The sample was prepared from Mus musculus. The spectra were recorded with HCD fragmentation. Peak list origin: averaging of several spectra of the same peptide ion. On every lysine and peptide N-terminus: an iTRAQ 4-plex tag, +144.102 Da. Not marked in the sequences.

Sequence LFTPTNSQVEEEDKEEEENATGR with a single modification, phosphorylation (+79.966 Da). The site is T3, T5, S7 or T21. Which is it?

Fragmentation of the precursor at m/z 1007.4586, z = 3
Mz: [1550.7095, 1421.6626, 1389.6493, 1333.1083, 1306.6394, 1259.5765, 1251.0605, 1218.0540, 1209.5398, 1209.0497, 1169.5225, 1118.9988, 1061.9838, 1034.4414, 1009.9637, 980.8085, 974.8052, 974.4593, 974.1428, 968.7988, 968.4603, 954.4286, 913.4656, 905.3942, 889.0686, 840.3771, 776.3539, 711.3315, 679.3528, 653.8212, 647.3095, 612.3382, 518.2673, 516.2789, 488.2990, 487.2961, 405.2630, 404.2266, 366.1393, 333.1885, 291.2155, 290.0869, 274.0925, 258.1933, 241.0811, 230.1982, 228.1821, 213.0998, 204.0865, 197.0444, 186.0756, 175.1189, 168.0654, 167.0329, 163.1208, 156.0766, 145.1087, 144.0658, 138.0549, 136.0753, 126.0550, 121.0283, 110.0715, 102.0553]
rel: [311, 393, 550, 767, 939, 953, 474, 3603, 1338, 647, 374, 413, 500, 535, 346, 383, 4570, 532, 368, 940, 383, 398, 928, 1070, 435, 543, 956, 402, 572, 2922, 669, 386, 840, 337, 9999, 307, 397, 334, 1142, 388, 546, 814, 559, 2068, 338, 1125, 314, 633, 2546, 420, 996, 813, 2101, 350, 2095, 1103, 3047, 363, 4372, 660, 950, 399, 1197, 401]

y19++ at 1169.5225 and y20++ at 1218.0540 can be explained by T3 but not by T5. y17++ at 1061.9838, y18++ at 1118.9988 and y20++ at 1218.0540 will fit T3 but will not fit S7. ion(s): y10++ at 653.8212, y8 at 905.3942 and y20++ at 1218.0540 | fits: T3 | does not fit: T21. T3 is the site: LFT(ph)PTNSQVEEEDKEEEENATGR.

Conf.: confident, 98%
Peak identities: 175.1189: y1 +R | 333.1885: y3 +TG | 404.2266: y4 +A | 518.2673: y5 +N | 647.3095: y6 +E | 776.3539: y7 +E | 905.3942: y8 +E | 1034.4414: y9 +E | 1306.6394: y10 +K | 653.8212: y10++ | 1421.6626: y11 +D | 711.3315: y11++ | 1550.7095: y12 +E | 840.3771: y13++ +E | 954.4286: y15++ +VE | 1061.9838: y17++ +SQ | 1118.9988: y18++ +N | 1169.5225: y19++ +T | 1218.0540: y20++ +P | 258.1933: b1 +L | 405.2630: b2 +F | 1209.0497: y20-H2O++ | 1209.5398: y20-NH3++ | 1259.5765: y21-H3PO4++ | 1333.1083: y22-H3PO4++ | 488.2990: b3-H3PO4 | 230.1982: a1 | 974.8052: parent-H3PO4+++ | 102.0553: imm. E | 145.1087: intact tag